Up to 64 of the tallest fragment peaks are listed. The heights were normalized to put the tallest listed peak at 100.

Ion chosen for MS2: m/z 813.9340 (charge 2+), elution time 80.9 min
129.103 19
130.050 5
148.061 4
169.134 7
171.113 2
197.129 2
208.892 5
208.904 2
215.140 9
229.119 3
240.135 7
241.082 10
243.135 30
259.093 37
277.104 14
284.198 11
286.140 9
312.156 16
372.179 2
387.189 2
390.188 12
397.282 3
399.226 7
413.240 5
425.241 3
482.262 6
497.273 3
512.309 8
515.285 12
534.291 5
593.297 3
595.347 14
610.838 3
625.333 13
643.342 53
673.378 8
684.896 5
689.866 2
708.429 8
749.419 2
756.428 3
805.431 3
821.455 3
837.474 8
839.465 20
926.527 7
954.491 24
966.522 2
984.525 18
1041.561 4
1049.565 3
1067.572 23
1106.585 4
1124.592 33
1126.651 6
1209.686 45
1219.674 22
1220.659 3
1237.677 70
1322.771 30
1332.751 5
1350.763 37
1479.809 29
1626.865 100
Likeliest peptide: [Acetyl]-SEKKQPVDLGLLEE
Assignment confidence: near certain
Other possibilities: n/a
Monoisotopic mass: 1625.8512 Da; Bond coverage: 12 of 13; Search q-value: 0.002; From protein: 26S proteasome complex subunit SEM1 (SEM1, P60896); Taxon: Homo sapiens
Annotation:
130.050,b1
148.061,y1
169.134,int(PV-CO)
171.113,int(LG)
197.129,int(PV)
215.140,int(LE-CO)
229.119,int(DL)
241.082,b2-H2O
243.135,int(LE)
259.093,b2
277.104,y2
284.198,int(LGL)
286.140,int(DLG)
312.156,int(PVD)
372.179,y3-H2O
387.189,b3
390.188,y3
397.282,int(LGLL)
399.226,int(DLGL)
413.240,int(GLLE)
425.241,int(PVDL)
482.262,int(PVDLG)
497.273,b4-H2O
515.285,b4
534.291,b9++
595.347,int(PVDLGL)
610.838,b11-NH3++
625.333,b5-H2O
643.342,b5
673.378,y6
684.896,y12++
749.419,y13++
821.455,b7-H2O
839.465,b7
954.491,b8
966.522,y9-H2O
984.525,y9
1049.565,b9-H2O
1067.572,b9
1106.585,b10-H2O
1124.592,b10
1209.686,a11
1219.674,b11-H2O
1220.659,b11-NH3
1237.677,b11
1322.771,a12
1332.751,b12-H2O
1350.763,b12
1479.809,b13
1626.865,precursor

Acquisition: The material is from Homo sapiens. Sample details: material: ovarian tumor tissue; clinical group: high-grade serous ovarian carcinoma; extract: MHC class I immunoprecipitated peptides (W6/32). The samples were not digested with a protease. The mass spectrometer was Q Exactive HF.